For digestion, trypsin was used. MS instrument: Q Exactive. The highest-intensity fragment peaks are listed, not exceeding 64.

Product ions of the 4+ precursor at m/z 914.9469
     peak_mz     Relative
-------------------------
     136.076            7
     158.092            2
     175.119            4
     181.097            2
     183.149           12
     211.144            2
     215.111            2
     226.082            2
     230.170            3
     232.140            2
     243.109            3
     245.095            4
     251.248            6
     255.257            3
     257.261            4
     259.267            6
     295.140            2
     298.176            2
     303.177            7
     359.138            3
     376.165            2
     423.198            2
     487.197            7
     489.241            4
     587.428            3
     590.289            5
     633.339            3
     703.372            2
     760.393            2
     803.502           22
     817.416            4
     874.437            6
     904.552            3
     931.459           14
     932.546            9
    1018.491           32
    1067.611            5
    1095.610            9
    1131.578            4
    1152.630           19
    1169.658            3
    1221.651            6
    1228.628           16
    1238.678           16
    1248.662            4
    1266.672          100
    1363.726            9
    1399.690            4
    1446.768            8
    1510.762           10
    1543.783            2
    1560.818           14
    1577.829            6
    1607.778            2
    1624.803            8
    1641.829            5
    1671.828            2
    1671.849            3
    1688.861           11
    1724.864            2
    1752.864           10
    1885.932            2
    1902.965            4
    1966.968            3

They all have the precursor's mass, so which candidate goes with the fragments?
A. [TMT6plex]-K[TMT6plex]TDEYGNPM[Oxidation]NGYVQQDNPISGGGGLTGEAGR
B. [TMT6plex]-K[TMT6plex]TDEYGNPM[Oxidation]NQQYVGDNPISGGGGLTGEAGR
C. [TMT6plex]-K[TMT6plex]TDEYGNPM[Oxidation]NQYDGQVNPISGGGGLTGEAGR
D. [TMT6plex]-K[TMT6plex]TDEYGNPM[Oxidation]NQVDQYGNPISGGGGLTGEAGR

D, sequence [TMT6plex]-K[TMT6plex]TDEYGNPM[Oxidation]NQVDQYGNPISGGGGLTGEAGR. Tally of matched b and y ions: 22 for A, 23 for B, 23 for C and 25 for D.

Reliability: 99%
Ions assigned:
m/z 136.076: imm Y
m/z 158.092: y1-NH3
m/z 175.119: y1
m/z 183.149: internal PI-CO
m/z 211.144: internal PI
m/z 215.111: y2-NH3
m/z 230.170: tag ion
m/z 232.140: y2
m/z 243.109: internal NQ
m/z 245.095: internal PM[Oxidation]
m/z 298.176: internal PIS
m/z 303.177: y3
m/z 359.138: internal NPM[Oxidation]
m/z 487.197: internal PM[Oxidation]NQ
m/z 489.241: y5
m/z 587.428: b1
m/z 590.289: y6
m/z 703.372: y7
m/z 760.393: y8
m/z 803.502: b3
m/z 817.416: y9
m/z 874.437: y10
m/z 904.552: a4
m/z 931.459: y11
m/z 932.546: b4
m/z 1018.491: y12
m/z 1067.611: a5
m/z 1095.610: b5
m/z 1131.578: y13
m/z 1152.630: b6
m/z 1228.628: y14
m/z 1238.678: a7
m/z 1248.662: b7-H2O
m/z 1266.672: b7
m/z 1363.726: b8
m/z 1399.690: y16
m/z 1446.768: b9-CH4SO
m/z 1510.762: b9
m/z 1607.778: b10-NH3
m/z 1624.803: b10
m/z 1688.861: b11-CH4SO
m/z 1724.864: a11
m/z 1752.864: b11
m/z 1902.965: b13-CH4SO
m/z 1966.968: b13